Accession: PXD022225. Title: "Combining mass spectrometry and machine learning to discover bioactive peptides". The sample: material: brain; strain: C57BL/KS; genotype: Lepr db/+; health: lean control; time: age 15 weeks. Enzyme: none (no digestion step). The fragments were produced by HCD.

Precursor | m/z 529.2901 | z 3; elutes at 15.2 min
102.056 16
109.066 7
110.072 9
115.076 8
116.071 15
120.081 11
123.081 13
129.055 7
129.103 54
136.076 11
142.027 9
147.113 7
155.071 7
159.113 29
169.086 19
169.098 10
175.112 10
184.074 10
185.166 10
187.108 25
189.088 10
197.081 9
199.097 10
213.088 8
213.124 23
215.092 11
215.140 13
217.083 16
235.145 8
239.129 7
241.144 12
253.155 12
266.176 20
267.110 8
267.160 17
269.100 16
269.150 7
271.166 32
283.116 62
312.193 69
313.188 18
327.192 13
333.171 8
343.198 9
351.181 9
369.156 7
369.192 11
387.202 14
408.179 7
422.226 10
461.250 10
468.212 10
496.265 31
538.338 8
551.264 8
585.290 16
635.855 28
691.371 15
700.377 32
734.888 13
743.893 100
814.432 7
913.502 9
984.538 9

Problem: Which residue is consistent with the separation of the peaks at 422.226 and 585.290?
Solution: It works out to 163.064, which fits tyrosine (Y) (residue mass 163.063).

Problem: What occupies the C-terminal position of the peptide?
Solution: Lysine, written K.

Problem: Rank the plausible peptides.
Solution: {"VSEGTKAVTKYTSSK": "confident"}

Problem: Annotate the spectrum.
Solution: {"imm. E": 102.056, "y_1-H2O": 129.103, "imm. Y": 136.076, "y_1": 147.113, "a_2": 159.113, "b_2-H2O": 169.098, "b_2": 187.108, "y_4": 422.226, "y_14(3+)": 496.265, "y_5": 585.290, "y_12(2+)": 635.855, "y_13-H2O(2+)": 691.371, "y_13(2+)": 700.377, "y_14-H2O(2+)": 734.888, "y_14(2+)": 743.893, "y_7": 814.432, "y_8": 913.502, "y_9": 984.538}